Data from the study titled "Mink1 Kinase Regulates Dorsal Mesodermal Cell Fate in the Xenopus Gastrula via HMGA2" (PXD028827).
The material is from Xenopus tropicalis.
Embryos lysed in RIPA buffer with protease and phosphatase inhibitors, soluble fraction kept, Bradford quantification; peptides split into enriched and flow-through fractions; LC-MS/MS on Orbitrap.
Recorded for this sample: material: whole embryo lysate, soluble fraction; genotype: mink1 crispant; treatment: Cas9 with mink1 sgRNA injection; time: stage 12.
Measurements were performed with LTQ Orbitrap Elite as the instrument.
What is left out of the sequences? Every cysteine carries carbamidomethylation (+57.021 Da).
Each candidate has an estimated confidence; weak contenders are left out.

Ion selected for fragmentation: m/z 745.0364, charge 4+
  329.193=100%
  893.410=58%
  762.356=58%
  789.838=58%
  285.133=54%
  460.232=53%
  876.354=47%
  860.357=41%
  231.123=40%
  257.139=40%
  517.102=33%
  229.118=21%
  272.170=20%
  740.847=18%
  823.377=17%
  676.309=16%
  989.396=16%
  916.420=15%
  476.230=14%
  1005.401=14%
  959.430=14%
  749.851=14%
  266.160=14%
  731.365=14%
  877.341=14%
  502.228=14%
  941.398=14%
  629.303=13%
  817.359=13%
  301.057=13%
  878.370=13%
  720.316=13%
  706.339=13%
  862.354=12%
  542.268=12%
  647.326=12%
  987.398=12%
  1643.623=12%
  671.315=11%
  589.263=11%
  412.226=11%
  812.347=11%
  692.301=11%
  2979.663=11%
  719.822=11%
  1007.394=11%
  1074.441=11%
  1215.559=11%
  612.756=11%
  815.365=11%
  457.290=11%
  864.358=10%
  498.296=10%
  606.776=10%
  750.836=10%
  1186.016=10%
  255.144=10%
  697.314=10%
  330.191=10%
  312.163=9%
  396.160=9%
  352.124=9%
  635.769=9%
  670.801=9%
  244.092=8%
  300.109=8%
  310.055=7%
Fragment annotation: 272.170 [y2 +PR]; 329.193 [y3 +G]; 460.232 [y4 +M]; 589.263 [y5 +E]; 676.309 [y6 +S]; 266.160 [b2 +KH]; 542.268 [b4 +FE]; 629.303 [b5 +S]; 719.822 [b13^2]; 255.144 [y2-17]; 312.163 [y3-17]; 860.357 [y8-98]; 989.396 [y9-98]; 706.339 [b14-98^2]; 749.851 [b15-98^2]; 789.838 [b15-18^2]; 823.377 [b16-98^2]; 330.191 [y3 iso1]; 720.316 [b13^2 iso1]
Top candidate: KHFESTGRAS[+79.9663]AEGASM[+15.9949]M[+15.9949]EDS[+79.9663]SEMGPR [about even, 60%]; else KHFEST[+79.9663]GRASAEGASM[+15.9949]M[+15.9949]EDS[+79.9663]SEMGPR [less likely, 15%]; else KHFESTGRAS[+79.9663]AEGAS[+79.9663]M[+15.9949]M[+15.9949]EDSSEMGPR [less likely, 10%]; else KHFES[+79.9663]TGRASAEGASM[+15.9949]M[+15.9949]EDS[+79.9663]SEMGPR [less likely, 5%]
The doubt is over which residue is modified.
Precursor neutral mass: 2976.116 Da